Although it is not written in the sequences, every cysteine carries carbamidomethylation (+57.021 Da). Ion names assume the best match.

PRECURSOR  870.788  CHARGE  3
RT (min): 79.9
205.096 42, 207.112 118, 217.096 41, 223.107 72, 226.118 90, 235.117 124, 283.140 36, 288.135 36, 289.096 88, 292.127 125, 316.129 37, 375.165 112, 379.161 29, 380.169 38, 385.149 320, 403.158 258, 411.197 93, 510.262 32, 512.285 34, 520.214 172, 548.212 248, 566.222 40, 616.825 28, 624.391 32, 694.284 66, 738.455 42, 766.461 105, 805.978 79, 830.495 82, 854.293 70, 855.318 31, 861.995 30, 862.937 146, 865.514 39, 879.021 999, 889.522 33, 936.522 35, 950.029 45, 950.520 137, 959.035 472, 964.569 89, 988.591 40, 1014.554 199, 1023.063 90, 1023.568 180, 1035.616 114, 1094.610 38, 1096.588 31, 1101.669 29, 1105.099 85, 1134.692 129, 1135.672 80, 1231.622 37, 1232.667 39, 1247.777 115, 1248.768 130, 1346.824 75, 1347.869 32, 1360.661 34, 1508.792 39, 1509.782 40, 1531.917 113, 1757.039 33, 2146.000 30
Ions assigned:
y7: 865.514
y9: 1035.616
y10: 1134.692
y11: 1247.777
y11(2+): 624.391
y14: 1531.917
y14(2+): 766.461
y15(2+): 830.495
y16: 1757.039
y16(2+): 879.021
y17(2+): 959.035
y18(2+): 1023.063
b3: 316.129
b4: 403.158
b5: 566.222
b6: 694.284
y17-18(2+): 950.029
y17-17(2+): 950.520
y18-17(2+): 1014.554
b4-18: 385.149
b5-18: 548.212
a3: 288.135
a4: 375.165
internal-GF: 205.096
internal-PQ: 226.118
internal-PQG: 283.140
internal-QC: 289.096
internal-YQ: 292.127
internal-SYQ: 379.161
internal-PQGQ: 411.197
internal-PQGQV: 510.262
y18(2+) isotope: 1023.568
Interpretation: (pyro)-QGFSYQCPQGQVIVAVRSIFSKK
Reliability: almost certain, 99%
Formula: C118H184N32O33S
Cleavages seen: 11 of 22
Taxon: Homo sapiens

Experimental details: The origin of the sample is Homo sapiens. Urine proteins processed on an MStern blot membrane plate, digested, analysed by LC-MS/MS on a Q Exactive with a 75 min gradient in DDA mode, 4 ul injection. Sample details: material: urine; method: MStern blot, Q Exactive, 75 min gradient, DDA. The peptides result from digestion with trypsin. The spectra were recorded with HCD fragmentation.